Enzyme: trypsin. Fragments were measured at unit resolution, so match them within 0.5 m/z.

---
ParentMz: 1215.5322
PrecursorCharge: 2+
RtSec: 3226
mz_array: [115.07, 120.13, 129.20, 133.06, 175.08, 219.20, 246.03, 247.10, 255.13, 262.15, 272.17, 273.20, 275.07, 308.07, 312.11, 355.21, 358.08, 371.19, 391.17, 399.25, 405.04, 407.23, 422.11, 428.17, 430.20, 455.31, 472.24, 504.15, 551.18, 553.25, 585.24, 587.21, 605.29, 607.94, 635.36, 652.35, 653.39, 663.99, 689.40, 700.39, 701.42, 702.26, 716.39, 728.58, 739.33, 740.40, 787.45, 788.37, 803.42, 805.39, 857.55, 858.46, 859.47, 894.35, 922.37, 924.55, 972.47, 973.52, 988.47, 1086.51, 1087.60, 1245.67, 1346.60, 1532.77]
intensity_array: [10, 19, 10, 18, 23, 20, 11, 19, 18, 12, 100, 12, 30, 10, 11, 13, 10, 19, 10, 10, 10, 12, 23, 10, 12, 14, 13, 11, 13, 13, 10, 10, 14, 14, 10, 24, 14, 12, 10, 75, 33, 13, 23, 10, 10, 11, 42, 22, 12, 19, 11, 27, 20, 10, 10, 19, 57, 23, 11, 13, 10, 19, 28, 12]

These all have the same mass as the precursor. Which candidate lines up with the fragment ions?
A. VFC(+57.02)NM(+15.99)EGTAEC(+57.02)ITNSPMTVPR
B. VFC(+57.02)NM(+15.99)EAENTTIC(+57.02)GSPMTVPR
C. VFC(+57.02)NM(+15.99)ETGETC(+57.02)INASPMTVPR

Choice C, VFC(+57.02)NM(+15.99)ETGETC(+57.02)INASPMTVPR. The matched b and y ions number 8 for A, 8 for B and 13 for C.

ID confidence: very strong, 99%
Identified fragments:
175.08 y1
272.17 y2
371.19 y3
472.24 y4
700.39 y6
787.45 y7
858.46 y8
972.47 y9
1245.67 y11
1346.60 y12
1532.77 y14
247.10 b2
407.23 b3
255.13 y2-NH3
455.31 y4-NH3
504.15 b4-NH3
219.20 a2
120.13 imm(F)
701.42 y6 isotope
788.37 y7 isotope
973.52 y9 isotope